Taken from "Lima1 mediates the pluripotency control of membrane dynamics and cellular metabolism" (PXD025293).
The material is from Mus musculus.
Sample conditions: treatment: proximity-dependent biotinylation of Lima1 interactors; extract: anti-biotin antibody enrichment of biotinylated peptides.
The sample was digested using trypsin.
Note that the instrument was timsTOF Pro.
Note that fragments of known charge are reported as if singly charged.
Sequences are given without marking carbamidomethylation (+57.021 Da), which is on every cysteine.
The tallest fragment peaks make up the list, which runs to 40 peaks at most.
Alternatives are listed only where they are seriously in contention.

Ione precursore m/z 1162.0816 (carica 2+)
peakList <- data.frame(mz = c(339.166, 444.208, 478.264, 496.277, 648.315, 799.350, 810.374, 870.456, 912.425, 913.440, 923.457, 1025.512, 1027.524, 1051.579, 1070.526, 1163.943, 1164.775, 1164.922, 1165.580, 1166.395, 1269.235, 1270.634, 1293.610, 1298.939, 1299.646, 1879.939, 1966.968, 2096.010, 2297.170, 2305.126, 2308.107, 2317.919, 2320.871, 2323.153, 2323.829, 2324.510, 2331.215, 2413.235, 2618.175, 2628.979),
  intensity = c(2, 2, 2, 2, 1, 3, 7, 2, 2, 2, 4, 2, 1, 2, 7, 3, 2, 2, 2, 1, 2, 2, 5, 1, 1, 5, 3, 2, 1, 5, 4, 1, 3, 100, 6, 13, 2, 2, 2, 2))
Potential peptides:
#1 NLESPEELIEVFIYGSQNNK - 0.90
Modified residues: none; Chemical formula: C103H159N25O36; Bonds covered: 9 of 19; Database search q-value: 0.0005; Protein match: Developmental pluripotency-associated protein 5A (Dppa5a, Q9CQS7); Location: 60-79; Protein's organism: Mus musculus; Measured neutral mass: 2322.149 Da; Stretches of unproven order: N1-L2, P5-E7, E10-V11, Y14-K20
Assigned peaks: 339.166 is b3-H2O, 444.208 is b4, 799.350 is b7, 810.374 is y7, 912.425 is b8, 923.457 is y8, 1025.512 is b9, 1070.526 is y9, 1879.939 is y16, 1966.968 is y17, 2096.010 is y18, 2323.153 is parent